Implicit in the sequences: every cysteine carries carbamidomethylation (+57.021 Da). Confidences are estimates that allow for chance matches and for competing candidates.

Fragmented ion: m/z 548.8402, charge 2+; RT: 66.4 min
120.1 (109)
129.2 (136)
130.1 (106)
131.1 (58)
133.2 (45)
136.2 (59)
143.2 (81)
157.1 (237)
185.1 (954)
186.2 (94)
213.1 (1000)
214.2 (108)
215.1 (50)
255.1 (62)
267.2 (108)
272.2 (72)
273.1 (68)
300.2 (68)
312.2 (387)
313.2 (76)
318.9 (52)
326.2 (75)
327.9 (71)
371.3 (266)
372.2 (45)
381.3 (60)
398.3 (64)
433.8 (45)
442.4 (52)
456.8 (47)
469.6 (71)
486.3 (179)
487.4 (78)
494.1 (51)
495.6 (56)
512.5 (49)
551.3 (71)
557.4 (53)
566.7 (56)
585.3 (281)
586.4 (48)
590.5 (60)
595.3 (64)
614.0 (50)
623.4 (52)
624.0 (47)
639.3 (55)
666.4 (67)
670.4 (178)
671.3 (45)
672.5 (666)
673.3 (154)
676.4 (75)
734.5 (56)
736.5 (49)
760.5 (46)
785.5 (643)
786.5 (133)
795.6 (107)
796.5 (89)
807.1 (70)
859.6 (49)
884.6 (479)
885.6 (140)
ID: VLVLSVDVPR (99%)
Formula: C50H89N13O14; Calculated monoisotopic mass: 1095.6652 Da; Explained intensity: 65%; Bonds covered: 7 of 9; Residues the ladder does not order: V1-L2, P9-R10
Peak labels: 213.1 b2; 185.1 a2; 672.5 y6; 785.5 y7; 884.6 y8; 312.2 b3; 585.3 y5; 371.3 y3; 157.1 y1-H2O; 486.3 y4; 673.3 y6+i; 885.6 y8+i; 786.5 y7+i; 487.4 y4+i; 272.2 y2; 255.1 y2-NH3; 512.5 b5; 586.4 y5+i; 372.2 y3+i

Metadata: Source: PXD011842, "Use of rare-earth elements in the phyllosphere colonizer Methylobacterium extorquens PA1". In terms of species, the sample is from Methylorubrum extorquens PA1. Recorded for this sample: strain: PA1; material: bacterial cells. The digestion used trypsin. Acquisition details: instrument Orbitrap Fusion, fragmentation HCD. Fragment tolerance: 0.5 m/z.